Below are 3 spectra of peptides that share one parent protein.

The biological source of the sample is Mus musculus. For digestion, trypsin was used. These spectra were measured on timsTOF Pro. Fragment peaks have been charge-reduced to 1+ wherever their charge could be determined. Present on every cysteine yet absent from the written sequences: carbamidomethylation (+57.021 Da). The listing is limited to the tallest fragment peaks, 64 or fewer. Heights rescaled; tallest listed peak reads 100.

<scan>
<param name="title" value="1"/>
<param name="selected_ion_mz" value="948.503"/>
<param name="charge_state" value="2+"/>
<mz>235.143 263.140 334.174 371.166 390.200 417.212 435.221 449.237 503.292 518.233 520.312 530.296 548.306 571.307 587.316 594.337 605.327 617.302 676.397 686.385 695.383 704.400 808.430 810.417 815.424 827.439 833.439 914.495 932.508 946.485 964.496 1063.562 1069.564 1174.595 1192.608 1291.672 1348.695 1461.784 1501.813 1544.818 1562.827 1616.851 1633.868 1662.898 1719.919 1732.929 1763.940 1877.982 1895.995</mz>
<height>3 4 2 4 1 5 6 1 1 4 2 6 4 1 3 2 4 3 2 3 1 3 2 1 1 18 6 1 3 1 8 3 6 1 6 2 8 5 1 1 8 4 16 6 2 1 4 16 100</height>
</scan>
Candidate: YVATLGVEVHPLVFHTN [99%]
Labelled peaks:
235.143,a2
263.140,b2
334.174,b3
371.166,y3
417.212,b4-H2O
435.221,b4
518.233,y4
520.312,a5
530.296,b5-H2O
548.306,b5
587.316,b6-H2O
594.337,int. PLVFH
605.327,b6
617.302,y5
676.397,a7
686.385,b7-H2O
695.383,int. PLVFHT
704.400,b7
808.430,y15-H2O^2
810.417,y7-NH3
815.424,b8-H2O
827.439,y7
833.439,b8
914.495,b9-H2O
932.508,b9
946.485,y8-H2O
964.496,y8
1063.562,y9
1069.564,b10
1174.595,y10-H2O
1192.608,y10
1291.672,y11
1348.695,y12
1461.784,y13
1544.818,y14-H2O
1562.827,y14
1616.851,y15-NH3
1633.868,y15
1662.898,b15
1732.929,y16
1763.940,b16
1895.995,precursor

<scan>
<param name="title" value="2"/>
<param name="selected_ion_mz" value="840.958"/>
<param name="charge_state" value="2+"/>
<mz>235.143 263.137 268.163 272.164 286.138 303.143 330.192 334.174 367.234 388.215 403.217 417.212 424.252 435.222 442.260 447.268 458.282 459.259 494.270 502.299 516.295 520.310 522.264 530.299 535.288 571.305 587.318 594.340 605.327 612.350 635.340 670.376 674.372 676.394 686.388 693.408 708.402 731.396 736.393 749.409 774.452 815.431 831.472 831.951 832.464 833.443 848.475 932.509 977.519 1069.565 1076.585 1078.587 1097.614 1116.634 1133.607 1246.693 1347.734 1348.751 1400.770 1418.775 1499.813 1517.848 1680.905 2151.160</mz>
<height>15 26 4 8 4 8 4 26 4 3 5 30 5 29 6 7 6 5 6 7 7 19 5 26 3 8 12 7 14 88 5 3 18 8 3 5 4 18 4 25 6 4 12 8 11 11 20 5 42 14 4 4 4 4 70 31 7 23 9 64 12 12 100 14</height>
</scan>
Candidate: YVATLGVEVHPLVFH [99%]
Labelled peaks:
235.143,a2
263.137,b2
286.138,int. GVE
303.143,y2
334.174,b3
417.212,b4-H2O
435.222,b4
447.268,int. VHPL
530.299,b5-H2O
535.288,b10^2
587.318,b6-H2O
605.327,b6
612.350,y5
674.372,y12^2
686.388,b7-H2O
749.409,y6
815.431,b8-H2O
831.951,precursor-H2O^2
833.443,b8
848.475,y7
932.509,b9
977.519,y8
1069.565,b10
1076.585,y9
1133.607,y10
1246.693,y11
1347.734,y12
1400.770,y13-H2O
1418.775,y13
1517.848,y14
1680.905,precursor

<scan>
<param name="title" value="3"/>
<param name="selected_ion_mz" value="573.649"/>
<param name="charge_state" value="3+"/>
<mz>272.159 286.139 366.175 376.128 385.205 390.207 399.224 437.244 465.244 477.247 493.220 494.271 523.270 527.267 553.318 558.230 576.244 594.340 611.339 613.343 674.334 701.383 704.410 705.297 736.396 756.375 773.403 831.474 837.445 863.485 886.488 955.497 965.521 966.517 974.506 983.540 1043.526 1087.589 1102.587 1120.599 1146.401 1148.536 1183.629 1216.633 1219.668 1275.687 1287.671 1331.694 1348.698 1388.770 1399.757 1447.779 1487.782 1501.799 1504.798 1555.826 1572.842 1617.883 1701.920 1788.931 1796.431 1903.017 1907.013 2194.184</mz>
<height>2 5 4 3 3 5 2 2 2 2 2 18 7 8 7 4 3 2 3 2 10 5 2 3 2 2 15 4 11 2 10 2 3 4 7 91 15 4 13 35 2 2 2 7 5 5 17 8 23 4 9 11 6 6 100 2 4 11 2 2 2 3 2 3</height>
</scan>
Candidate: TLGVEVHPLVFHTNR [99%]
Labelled peaks:
272.159,b3
286.139,int. GVE
366.175,int. EVH
385.205,int. GVEV
390.207,y3
399.224,int. LGVE
465.244,int. VEVH
527.267,y4
594.340,int. PLVFH
674.334,y5
736.396,b7
756.375,y6-NH3
773.403,y6
886.488,y7
965.521,y8-H2O
966.517,y8-NH3
983.540,y8
1102.587,y9-H2O
1120.599,y9
1219.668,y10
1348.698,y11
1447.779,y12
1487.782,y13-NH3
1504.798,y13
1617.883,y14

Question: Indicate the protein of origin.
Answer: GTP-binding nuclear protein Ran (Ran, P62827).

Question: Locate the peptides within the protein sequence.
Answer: YVATLGVEVHPLVFH (39-53), YVATLGVEVHPLVFHTN (39-55), TLGVEVHPLVFHTNR (42-56).

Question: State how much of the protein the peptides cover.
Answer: Out of 216 residues, 18; that is 8%.